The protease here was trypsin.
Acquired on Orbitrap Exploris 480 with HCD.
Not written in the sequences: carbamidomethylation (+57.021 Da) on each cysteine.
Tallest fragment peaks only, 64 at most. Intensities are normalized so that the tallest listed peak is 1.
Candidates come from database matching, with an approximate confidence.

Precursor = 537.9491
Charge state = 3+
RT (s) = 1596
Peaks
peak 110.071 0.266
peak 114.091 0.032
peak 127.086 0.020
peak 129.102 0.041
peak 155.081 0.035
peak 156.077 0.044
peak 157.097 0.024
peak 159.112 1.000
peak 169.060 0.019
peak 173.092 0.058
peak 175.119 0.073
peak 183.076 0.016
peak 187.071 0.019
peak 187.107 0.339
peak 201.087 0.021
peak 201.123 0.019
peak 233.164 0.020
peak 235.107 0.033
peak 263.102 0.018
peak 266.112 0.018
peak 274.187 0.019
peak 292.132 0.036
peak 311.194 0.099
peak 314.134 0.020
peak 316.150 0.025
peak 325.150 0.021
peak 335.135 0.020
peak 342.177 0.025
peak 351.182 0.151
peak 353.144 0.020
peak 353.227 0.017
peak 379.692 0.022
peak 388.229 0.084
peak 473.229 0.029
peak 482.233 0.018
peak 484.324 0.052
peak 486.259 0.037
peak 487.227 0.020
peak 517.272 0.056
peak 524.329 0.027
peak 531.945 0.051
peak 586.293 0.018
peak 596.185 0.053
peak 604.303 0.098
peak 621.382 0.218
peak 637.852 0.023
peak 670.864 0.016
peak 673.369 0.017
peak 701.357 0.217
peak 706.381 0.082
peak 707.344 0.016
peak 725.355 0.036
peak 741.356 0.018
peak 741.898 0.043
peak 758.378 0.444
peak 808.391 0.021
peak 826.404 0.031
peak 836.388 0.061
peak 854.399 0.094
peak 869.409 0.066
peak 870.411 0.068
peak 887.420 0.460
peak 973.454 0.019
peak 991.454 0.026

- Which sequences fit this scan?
  EAAARPEEHPVRIH (prob. 0.99)

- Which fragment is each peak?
  110.071 -> H immonium, 156.077 -> y1+, 173.092 -> a2+, 183.076 -> b2-H2O+, 201.087 -> b2+, 311.194 -> y5++, 325.150 -> b4-H2O+, 353.227 -> int. PVR, 482.233 -> b5-NH3+, 487.227 -> b9-H2O++, 524.329 -> y4+, 531.945 -> precursor-H2O+++, 621.382 -> y5+, 670.864 -> y11++, 706.381 -> y12++, 707.344 -> b7-H2O+, 725.355 -> b7+, 741.898 -> y13++, 826.404 -> a8+, 836.388 -> b8-H2O+, 854.399 -> b8+, 973.454 -> b9-H2O+, 991.454 -> b9+

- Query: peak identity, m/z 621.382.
  The identity of the m/z 621.382 peak is y5+: the last 5 residues (PVRIH), charge 1+.

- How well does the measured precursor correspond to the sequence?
  Since the calculated m/z is 537.9499, the error works out to -1.4 ppm.

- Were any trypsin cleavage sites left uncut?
  Missed sites: 1, after R12.